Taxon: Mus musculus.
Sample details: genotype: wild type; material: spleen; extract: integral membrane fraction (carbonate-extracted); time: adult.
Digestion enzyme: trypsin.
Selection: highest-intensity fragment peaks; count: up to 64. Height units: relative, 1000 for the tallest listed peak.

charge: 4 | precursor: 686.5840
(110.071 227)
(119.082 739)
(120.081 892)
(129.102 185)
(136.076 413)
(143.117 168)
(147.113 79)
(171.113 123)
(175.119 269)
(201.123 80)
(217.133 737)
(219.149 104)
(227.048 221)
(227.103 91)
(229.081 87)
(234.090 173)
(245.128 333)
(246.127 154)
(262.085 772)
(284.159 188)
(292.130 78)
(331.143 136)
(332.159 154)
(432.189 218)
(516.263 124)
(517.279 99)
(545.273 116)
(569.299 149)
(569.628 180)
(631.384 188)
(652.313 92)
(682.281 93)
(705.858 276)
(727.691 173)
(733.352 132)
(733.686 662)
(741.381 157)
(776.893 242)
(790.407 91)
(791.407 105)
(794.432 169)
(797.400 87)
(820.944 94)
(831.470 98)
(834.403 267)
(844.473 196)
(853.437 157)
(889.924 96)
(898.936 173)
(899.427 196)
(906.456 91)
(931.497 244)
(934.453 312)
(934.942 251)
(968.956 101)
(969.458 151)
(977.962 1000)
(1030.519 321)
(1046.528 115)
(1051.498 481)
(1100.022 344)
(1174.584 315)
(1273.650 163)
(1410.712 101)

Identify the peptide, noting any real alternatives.
TC[Carbamidomethyl]IGLPFSAEDAAHVQDHYTLLER - very strong

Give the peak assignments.
imm(H) = 110.071, imm(F) = 120.081, imm(Y) = 136.076, IG-CO internal = 143.117, IG internal = 171.113, y1 = 175.119, PF-CO internal = 217.133, a2 = 234.090, PF internal = 245.128, b2 = 262.085, C[Carbamidomethyl]IG internal = 331.143, PFS internal = 332.159, b4 = 432.189, a5 = 517.279, b5 = 545.273, y5 = 631.384, y17^3 = 652.313, y11^2 = 705.858, y19^3 = 733.686, y12^2 = 741.381, y13^2 = 776.893, y6 = 794.432, y14^2 = 834.403, y15-H2O^2 = 889.924, y15^2 = 898.936, y7 = 931.497, y16^2 = 934.453, y17-H2O^2 = 968.956, y17-NH3^2 = 969.458, y17^2 = 977.962, y8 = 1046.528, y18^2 = 1051.498, y19^2 = 1100.022, y9 = 1174.584, y10 = 1273.650, y11 = 1410.712